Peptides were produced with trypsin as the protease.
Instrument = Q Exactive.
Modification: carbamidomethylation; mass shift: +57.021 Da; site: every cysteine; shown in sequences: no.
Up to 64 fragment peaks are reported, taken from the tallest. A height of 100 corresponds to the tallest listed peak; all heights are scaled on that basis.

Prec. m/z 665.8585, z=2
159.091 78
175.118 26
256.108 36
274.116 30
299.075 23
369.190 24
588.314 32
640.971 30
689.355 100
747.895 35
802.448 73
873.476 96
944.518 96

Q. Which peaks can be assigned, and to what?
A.
- y1, 175.118
- y5, 588.314
- y6, 689.355
- y7, 802.448
- y8, 873.476
- y9, 944.518
- b2, 274.116
- b2-H2O, 256.108
- b3-H2O, 369.190
- imm W, 159.091

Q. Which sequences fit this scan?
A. WSLAALTGEVQR
Reliability: 99%